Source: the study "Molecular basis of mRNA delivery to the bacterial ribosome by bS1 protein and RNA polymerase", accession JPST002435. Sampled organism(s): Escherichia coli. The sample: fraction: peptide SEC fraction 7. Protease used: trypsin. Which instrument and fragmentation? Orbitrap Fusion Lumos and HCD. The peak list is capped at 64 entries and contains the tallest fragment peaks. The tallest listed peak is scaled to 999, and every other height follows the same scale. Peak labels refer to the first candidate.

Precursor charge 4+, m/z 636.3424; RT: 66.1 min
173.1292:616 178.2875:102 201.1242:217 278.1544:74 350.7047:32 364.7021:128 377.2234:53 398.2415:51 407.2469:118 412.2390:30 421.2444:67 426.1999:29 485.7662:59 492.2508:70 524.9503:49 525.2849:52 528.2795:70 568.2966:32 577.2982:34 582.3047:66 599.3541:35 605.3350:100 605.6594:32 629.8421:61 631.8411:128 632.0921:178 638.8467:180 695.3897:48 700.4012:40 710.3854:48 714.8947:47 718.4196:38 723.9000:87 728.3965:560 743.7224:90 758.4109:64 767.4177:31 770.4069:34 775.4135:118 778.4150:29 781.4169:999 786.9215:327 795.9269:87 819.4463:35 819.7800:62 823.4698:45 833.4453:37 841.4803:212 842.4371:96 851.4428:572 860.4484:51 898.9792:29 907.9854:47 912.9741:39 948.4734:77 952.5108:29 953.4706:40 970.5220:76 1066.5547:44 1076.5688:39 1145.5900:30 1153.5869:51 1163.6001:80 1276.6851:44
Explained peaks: 278.1544 is y2, 377.2234 is y3, 492.2508 is y4, 605.3350 is y5, 718.4196 is y6, 833.4453 is y7, 948.4734 is y8, 1076.5688 is y9, 1163.6001 is y10, 582.3047 is y10 2+, 1276.6851 is y11, 638.8467 is y11 2+, 695.3897 is y12 2+, 723.9000 is y13 2+, 758.4109 is y14 2+, 786.9215 is y15 2+, 524.9503 is y15 3+, 851.4428 is y16 2+, 907.9854 is y17 2+, 605.6594 is y17 3+, 743.7224 is y20 3+, 781.4169 is y21 3+, 201.1242 is b2, 599.3541 is b5, 728.3965 is b6, 364.7021 is b6 2+, 841.4803 is b7, 421.2444 is b7 2+, 970.5220 is b8, 485.7662 is b8 2+, 1153.5869 is b11, 577.2982 is b11 2+, 912.9741 is b17 2+, 350.7047 is y6-H2O 2+, 1145.5900 is y10-H2O, 629.8421 is y11-H2O 2+, 714.8947 is y13-H2O 2+, 778.4150 is y15-NH3 2+, 842.4371 is y16-H2O 2+, 898.9792 is y17-H2O 2+, 710.3854 is b6-H2O, 823.4698 is b7-H2O, 412.2390 is b7-H2O 2+, 952.5108 is b8-H2O, 568.2966 is b11-H2O 2+, 173.1292 is a2, 700.4012 is a6, 631.8411 is precursor-H2O 4+, 632.0921 is precursor-NH3 4+, 528.2795 is internal-LREE, 525.2849 is y15 3+ isotope
Rank 1: SLLREEIEGS[-18.0106]GILSKDDIIDVMK
Conf.: highly likely
Modified residues: dehydration on S10; Molecular formula: C110H188N28O38S; Bond coverage: 19 of 22; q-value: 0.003; Source protein: DNA-directed RNA polymerase subunit beta (rpoB, P0A8V4); Stretches of unproven order: S1-L2, R4-E5, M22-K23